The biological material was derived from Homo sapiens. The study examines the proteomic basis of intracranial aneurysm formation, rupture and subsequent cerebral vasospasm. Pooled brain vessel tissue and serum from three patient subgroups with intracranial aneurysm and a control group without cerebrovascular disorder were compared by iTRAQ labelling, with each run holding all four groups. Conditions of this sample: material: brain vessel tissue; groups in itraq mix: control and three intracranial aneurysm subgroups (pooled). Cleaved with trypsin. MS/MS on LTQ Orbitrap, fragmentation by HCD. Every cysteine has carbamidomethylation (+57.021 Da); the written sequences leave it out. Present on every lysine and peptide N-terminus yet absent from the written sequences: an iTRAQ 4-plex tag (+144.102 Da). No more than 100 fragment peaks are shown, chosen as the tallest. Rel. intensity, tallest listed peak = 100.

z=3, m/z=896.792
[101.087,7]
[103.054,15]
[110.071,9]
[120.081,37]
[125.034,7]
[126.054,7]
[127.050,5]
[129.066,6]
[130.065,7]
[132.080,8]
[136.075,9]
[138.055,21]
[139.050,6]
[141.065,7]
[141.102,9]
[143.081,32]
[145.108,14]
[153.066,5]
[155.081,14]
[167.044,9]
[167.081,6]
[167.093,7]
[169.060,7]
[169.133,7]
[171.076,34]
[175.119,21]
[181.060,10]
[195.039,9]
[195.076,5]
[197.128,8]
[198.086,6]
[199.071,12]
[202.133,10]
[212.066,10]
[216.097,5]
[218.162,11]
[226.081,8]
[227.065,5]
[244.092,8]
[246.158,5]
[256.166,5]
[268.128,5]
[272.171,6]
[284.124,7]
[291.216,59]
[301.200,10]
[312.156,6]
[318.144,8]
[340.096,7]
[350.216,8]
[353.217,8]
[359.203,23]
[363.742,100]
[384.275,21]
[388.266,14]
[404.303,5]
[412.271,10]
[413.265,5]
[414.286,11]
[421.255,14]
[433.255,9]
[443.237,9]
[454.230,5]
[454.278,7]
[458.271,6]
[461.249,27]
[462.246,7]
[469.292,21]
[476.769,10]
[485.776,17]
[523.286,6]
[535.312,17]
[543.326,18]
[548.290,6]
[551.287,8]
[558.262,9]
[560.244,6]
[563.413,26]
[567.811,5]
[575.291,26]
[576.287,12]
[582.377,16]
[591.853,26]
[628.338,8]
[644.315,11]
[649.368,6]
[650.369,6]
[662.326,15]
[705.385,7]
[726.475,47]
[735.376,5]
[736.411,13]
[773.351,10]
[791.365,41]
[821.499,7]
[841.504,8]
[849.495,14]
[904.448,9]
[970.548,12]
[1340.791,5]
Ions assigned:
y1	291.216
y2	563.413
y3	726.475
y3 2+	363.742
y4	841.504
y4 2+	421.255
y5	970.548
y5 2+	485.776
y6 2+	535.312
y7 2+	591.853
y8 2+	649.368
b1	246.158
b3	461.249
b4	575.291
b5	662.326
b6	791.365
b7	904.448
y5-H2O 2+	476.769
b3-H2O	443.237
b4-NH3	558.262
b5-H2O	644.315
b6-H2O	773.351
a1	218.162
a3	433.255
int(SQ-H2O)	198.086
int(SQ)	216.097
int(QD)	244.092
immonium Y	136.075
intact tag	145.108
Best match: TSQNSELNNMQDLVEDYKK
ID confidence: almost certain
Runners-up: none in contention
Mods: only the fixed ones
Chemical formula: C105[13C]9H186N29[15N]3O40S
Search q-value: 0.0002
Organism: Homo sapiens
Residues the ladder does not order: S2-Q3, N8-Q11